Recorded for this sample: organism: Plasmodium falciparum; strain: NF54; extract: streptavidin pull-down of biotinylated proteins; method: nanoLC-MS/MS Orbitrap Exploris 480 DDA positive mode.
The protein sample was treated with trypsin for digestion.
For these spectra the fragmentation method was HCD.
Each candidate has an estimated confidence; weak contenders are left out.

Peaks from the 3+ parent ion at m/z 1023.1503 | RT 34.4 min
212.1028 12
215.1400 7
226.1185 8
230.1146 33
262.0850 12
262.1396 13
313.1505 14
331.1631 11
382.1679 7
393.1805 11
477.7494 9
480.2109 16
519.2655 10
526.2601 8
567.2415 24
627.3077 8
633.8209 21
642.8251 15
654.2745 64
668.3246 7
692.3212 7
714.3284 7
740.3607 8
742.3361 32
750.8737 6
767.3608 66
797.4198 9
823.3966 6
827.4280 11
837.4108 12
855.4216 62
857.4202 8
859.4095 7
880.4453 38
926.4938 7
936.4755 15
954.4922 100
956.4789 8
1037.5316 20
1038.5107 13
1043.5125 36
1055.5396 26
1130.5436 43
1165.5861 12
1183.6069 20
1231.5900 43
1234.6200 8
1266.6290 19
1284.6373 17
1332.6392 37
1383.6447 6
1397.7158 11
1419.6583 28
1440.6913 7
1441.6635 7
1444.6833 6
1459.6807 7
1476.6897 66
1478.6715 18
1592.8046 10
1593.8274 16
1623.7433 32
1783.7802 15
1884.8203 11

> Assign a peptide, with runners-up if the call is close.
TLSSHTDIVTQTC(cam)FGSTTSYILSSSMDK [very strong]

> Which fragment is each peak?
262.1396 y2; 393.1805 y3; 480.2109 y4; 567.2415 y5; 654.2745 y6; 767.3608 y7; 880.4453 y8; 1043.5125 y9; 1130.5436 y10; 1231.5900 y11; 1332.6392 y12; 1419.6583 y13; 1476.6897 y14; 1623.7433 y15; 1783.7802 y16; 1884.8203 y17; 1383.6447 y25^2; 215.1400 b2; 526.2601 b5; 627.3077 b6; 742.3361 b7; 855.4216 b8; 954.4922 b9; 477.7494 b9^2; 1055.5396 b10; 1183.6069 b11; 1284.6373 b12; 642.8251 b12^2; 1444.6833 b13; 1459.6807 y14-NH3; 837.4108 b8-H2O; 936.4755 b9-H2O; 1037.5316 b10-H2O; 519.2655 b10-H2O^2; 1165.5861 b11-H2O; 1266.6290 b12-H2O; 633.8209 b12-H2O^2; 714.3284 b13-NH3^2; 859.4095 b16-H2O^2; 827.4280 a8; 926.4938 a9; 212.1028 TQ-H2O internal; 230.1146 TQ internal; 262.0850 TC(cam) internal; 313.1505 TQT-H2O internal; 331.1631 TQT internal